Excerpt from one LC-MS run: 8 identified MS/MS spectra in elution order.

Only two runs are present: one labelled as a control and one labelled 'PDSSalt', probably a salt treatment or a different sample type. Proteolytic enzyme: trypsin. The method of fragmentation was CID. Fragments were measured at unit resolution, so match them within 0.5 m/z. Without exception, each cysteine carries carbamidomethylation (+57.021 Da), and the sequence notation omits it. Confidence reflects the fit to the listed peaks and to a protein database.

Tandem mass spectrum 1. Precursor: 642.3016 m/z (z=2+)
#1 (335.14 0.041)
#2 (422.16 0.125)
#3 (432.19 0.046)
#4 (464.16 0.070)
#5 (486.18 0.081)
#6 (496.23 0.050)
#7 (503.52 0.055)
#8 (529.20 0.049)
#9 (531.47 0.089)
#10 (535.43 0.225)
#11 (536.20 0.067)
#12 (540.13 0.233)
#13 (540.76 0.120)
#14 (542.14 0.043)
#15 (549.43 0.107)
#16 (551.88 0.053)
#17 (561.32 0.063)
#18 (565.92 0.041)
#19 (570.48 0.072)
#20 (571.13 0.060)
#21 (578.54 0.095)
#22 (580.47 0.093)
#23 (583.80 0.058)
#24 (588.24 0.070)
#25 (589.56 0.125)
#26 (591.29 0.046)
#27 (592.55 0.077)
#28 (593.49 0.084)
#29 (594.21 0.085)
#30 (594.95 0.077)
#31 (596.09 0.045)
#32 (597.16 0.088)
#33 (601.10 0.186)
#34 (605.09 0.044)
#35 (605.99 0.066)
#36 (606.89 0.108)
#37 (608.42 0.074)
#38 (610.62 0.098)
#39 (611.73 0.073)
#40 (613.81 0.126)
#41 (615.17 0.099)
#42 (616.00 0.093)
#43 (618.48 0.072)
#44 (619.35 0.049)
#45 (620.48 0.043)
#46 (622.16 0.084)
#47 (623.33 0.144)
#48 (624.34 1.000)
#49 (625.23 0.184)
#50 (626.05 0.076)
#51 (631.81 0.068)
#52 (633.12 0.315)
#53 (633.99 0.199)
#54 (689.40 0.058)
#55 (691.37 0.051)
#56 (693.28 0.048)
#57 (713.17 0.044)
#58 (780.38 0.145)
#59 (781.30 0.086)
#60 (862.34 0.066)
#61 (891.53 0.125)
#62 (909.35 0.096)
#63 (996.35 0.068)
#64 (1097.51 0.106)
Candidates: {"VSTSESDGVSTSK": "very strong"}
Modified residues: none | Mass error: -0.2 ppm
Peaks accounted for: 335.14 y3, 422.16 y4, 578.54 y6, 693.28 y7, 780.38 y8, 909.35 y9, 996.35 y10, 1097.51 y11, 549.43 y11++, 591.29 b6, 862.34 b9, 561.32 y6-NH3, 486.18 b5-H2O, 633.12 precursor-H2O++, 781.30 y8 iso1

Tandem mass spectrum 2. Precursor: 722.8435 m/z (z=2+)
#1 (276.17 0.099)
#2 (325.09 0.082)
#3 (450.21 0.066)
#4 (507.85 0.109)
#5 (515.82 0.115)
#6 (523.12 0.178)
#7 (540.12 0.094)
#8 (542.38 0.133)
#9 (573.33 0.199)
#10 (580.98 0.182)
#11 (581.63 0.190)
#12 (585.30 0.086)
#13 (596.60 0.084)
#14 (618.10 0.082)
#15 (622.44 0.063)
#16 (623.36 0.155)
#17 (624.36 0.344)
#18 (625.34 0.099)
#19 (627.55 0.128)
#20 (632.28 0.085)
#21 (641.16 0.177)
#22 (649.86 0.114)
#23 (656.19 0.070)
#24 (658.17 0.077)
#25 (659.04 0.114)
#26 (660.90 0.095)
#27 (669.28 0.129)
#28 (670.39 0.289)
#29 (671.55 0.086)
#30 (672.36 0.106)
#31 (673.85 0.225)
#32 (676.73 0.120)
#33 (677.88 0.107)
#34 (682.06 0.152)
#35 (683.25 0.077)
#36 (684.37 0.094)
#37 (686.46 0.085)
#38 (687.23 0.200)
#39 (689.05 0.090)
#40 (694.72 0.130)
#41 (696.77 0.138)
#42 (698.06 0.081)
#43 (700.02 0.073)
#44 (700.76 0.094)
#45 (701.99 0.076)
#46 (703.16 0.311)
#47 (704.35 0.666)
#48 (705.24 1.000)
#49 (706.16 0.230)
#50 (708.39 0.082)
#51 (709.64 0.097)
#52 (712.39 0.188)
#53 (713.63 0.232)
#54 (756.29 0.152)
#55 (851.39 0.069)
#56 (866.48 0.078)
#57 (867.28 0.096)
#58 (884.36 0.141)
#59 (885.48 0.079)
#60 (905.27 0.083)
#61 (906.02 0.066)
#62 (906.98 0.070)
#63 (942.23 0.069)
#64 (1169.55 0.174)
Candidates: {"FQADVQTDQGAHK": "strong"}
Modified residues: none | Mass error: -1.3 ppm
Peaks accounted for: 540.12 y5, 756.29 y7, 884.36 y8, 1169.55 y11, 585.30 y11++, 276.17 b2, 905.27 b8, 523.12 y5-NH3, 866.48 y8-H2O, 885.48 y8 iso1

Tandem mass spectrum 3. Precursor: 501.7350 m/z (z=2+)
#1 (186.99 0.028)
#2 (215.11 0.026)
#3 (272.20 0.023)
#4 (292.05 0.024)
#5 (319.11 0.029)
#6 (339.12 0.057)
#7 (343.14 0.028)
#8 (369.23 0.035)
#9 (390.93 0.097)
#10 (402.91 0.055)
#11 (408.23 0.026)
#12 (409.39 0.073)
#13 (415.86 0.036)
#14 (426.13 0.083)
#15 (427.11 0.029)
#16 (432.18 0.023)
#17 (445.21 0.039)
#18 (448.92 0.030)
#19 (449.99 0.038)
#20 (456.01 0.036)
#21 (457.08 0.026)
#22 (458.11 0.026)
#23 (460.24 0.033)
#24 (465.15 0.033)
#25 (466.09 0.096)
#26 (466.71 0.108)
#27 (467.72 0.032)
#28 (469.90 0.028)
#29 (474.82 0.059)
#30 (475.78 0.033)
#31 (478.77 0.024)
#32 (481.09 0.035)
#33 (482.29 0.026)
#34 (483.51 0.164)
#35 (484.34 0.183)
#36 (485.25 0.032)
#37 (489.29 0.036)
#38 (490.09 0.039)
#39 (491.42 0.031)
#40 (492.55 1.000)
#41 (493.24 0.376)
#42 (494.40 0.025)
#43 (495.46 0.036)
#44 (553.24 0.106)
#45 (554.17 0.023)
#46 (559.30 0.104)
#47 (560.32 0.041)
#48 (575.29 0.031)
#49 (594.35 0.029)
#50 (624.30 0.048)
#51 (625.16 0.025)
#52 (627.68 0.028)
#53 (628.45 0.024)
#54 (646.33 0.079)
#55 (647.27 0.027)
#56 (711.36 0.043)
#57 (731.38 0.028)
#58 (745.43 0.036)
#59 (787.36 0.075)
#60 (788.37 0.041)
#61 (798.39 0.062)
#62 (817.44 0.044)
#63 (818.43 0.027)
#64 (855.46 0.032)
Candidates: {"FGSSASFGSR": "very strong"}
Modified residues: none | Mass error: -1.2 ppm
Peaks accounted for: 319.11 y3, 466.09 y4, 553.24 y5, 624.30 y6, 711.36 y7, 798.39 y8, 855.46 y9, 292.05 b3, 390.93 y8-H2O++, 186.99 b2-H2O, 432.18 b5-H2O, 492.55 precursor-H2O++, 554.17 y5 iso1, 625.16 y6 iso1

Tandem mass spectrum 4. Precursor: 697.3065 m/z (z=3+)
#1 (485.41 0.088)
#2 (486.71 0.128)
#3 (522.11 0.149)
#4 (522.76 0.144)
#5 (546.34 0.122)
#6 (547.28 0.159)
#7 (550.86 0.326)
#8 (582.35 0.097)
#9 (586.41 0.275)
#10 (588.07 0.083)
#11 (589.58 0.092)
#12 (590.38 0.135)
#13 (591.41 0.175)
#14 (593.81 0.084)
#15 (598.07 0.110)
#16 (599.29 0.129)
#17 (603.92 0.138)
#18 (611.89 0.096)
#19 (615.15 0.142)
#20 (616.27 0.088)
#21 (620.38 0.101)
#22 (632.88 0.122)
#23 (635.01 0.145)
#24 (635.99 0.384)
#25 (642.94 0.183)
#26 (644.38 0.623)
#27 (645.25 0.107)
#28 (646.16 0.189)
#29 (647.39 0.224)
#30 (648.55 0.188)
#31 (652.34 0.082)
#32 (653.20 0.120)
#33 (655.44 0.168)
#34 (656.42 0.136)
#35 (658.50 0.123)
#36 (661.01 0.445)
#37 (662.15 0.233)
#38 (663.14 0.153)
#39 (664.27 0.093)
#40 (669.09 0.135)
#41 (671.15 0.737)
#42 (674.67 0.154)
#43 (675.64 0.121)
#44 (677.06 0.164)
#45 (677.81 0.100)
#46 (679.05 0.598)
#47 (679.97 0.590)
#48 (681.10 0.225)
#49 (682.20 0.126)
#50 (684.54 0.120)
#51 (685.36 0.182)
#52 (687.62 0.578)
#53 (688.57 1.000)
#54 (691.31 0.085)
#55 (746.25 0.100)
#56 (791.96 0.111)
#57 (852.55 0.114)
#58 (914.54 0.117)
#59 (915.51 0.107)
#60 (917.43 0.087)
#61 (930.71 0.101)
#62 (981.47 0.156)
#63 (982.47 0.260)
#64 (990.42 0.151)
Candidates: {"DQQDEGFVAGPEQQEQER": "strong"}
Modified residues: none | Mass error: -0.4 ppm
Peaks accounted for: 550.86 y9++, 586.41 y10++, 635.99 y11++, 990.42 b9

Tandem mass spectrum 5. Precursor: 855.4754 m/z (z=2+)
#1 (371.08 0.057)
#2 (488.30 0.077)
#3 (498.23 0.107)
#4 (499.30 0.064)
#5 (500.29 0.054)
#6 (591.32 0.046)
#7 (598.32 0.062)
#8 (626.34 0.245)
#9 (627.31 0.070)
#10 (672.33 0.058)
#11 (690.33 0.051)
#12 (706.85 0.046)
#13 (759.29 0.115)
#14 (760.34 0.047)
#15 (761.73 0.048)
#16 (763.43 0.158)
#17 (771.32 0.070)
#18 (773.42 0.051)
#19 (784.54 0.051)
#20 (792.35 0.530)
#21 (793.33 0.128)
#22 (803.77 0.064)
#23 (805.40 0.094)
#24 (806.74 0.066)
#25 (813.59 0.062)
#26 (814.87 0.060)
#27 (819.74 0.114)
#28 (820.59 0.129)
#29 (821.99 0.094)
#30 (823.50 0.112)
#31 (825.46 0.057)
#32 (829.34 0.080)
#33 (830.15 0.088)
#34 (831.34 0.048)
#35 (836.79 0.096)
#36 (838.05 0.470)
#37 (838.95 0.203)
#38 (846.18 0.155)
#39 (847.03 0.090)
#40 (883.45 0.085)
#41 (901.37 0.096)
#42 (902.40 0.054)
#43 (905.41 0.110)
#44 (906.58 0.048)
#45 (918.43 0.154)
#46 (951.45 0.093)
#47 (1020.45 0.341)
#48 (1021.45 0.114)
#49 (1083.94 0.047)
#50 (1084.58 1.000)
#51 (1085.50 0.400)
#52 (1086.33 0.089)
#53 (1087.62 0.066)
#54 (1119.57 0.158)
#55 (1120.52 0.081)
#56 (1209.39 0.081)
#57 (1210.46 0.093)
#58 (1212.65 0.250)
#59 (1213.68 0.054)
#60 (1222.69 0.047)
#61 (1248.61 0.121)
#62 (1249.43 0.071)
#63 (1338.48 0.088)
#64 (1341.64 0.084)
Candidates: {"AILAEQPDISAIAELR": "very strong"}
Modified residues: none | Mass error: +0.2 ppm
Peaks accounted for: 488.30 y4, 672.33 y6, 759.29 y7, 1084.58 y10, 1212.65 y11, 1341.64 y12, 706.85 y13++, 763.43 y14++, 498.23 b5, 626.34 b6, 951.45 b9, 1222.69 b12, 1020.45 b10-H2O, 598.32 a6, 627.31 b6 iso1, 760.34 y7 iso1, 1085.50 y10 iso1, 1213.68 y11 iso1

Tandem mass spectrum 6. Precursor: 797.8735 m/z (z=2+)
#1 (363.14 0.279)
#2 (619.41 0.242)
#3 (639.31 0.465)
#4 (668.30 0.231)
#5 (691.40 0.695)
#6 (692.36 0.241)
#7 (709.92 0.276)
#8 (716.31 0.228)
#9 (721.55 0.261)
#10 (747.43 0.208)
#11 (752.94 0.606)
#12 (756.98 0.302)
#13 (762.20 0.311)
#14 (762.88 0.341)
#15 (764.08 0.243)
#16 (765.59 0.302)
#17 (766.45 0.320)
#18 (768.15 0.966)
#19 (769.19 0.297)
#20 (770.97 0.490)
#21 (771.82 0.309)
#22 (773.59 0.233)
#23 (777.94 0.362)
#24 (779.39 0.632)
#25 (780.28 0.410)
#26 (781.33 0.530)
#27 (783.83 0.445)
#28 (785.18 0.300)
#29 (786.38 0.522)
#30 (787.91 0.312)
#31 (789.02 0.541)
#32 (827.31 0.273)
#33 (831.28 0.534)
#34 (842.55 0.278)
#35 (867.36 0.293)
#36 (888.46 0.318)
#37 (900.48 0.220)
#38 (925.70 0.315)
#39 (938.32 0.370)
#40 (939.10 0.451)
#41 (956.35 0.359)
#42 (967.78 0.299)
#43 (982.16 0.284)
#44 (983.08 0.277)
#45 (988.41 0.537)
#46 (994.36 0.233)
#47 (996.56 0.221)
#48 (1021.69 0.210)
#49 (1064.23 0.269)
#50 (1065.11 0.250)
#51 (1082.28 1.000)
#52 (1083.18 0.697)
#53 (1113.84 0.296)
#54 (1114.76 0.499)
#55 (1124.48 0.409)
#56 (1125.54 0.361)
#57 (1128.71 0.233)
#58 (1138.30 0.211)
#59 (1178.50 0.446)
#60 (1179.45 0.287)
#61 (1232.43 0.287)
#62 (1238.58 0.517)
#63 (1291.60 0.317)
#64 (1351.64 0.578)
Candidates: {"DELLQEVEEFGMR": "very strong"}
Modified residues: none | Mass error: -1.3 ppm
Peaks accounted for: 363.14 y3, 639.31 y5, 768.15 y6, 867.36 y7, 996.56 y8, 1124.48 y9, 619.41 y10++, 827.31 b7, 956.35 b8, 1232.43 b10, 789.02 precursor-H2O++, 769.19 y6 iso1, 1125.54 y9 iso1

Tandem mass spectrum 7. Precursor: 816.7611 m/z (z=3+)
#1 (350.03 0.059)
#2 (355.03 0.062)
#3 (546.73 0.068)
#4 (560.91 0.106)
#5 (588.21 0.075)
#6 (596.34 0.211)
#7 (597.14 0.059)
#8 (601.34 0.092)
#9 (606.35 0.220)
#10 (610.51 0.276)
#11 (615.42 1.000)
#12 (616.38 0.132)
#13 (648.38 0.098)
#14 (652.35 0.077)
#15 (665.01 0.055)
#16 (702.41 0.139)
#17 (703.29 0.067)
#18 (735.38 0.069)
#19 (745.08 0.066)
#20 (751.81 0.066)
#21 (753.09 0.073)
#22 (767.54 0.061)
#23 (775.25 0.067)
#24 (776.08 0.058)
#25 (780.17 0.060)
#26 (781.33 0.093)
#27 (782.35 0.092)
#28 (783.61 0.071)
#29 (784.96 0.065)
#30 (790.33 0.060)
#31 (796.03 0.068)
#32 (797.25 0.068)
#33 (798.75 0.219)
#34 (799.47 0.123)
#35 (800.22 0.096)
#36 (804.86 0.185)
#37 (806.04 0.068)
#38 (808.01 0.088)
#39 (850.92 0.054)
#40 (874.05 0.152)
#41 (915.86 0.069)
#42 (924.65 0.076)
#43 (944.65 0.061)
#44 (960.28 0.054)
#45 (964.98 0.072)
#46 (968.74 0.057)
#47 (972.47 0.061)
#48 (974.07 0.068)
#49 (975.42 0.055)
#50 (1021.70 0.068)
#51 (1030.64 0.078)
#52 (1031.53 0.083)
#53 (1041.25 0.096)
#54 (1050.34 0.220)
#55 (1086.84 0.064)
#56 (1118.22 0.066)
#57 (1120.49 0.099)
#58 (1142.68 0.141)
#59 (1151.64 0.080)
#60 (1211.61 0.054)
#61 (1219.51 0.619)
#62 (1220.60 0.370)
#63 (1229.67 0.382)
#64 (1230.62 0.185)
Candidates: {"YWYELDHIVPTSELTVLLEK": "very strong"}
Modified residues: none | Mass error: -0.4 ppm
Peaks accounted for: 601.34 y5, 702.41 y6, 944.65 y8, 1031.53 y9, 1229.67 y11, 615.42 y11++, 665.01 y12++, 968.74 y17++, 1050.34 y18++, 1120.49 b8, 560.91 b8++, 1219.51 b9, 610.51 b9++, 753.09 b12++, 874.05 b14++, 924.65 b15++, 974.07 b16++, 1030.64 b17++, 1151.64 b19++, 606.35 y11-H2O++, 1041.25 y18-H2O++, 964.98 b16-H2O++, 1142.68 b19-H2O++, 703.29 y6 iso1, 1220.60 b9 iso1, 1230.62 y11 iso1

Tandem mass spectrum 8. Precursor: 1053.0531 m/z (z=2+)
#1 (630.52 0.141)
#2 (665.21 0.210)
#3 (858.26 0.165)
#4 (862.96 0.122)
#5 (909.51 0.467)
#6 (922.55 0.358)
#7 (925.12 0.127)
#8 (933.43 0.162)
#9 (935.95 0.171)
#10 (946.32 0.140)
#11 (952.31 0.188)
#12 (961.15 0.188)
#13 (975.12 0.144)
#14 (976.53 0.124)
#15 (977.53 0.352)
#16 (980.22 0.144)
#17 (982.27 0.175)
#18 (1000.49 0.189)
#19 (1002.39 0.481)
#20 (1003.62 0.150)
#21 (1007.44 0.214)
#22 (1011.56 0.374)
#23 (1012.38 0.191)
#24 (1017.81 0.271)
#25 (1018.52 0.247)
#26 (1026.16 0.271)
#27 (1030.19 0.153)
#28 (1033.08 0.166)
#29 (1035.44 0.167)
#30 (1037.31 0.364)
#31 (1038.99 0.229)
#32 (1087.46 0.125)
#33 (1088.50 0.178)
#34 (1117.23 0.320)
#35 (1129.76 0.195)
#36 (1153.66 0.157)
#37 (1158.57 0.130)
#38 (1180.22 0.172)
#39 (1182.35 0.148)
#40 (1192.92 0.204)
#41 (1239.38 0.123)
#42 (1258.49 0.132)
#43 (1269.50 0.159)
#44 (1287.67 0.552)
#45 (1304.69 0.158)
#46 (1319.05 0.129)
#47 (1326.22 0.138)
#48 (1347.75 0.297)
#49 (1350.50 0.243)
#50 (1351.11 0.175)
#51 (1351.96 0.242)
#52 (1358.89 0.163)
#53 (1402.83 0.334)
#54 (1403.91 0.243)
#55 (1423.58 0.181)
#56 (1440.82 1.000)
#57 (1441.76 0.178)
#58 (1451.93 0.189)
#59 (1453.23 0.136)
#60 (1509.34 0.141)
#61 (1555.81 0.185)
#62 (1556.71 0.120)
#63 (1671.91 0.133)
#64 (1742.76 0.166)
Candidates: {"TSVFDDPTLEIQELTAVVK": "strong"}
Modified residues: none | Mass error: -1.1 ppm
Peaks accounted for: 630.52 y6, 1000.49 y9, 1129.76 y10, 1440.82 y13, 1555.81 y14, 909.51 y16++, 1002.39 y18++, 665.21 b6, 976.53 b9, 1087.46 b10-H2O, 1671.91 b15-H2O, 1742.76 b16-H2O, 1441.76 y13 iso1, 1556.71 y14 iso1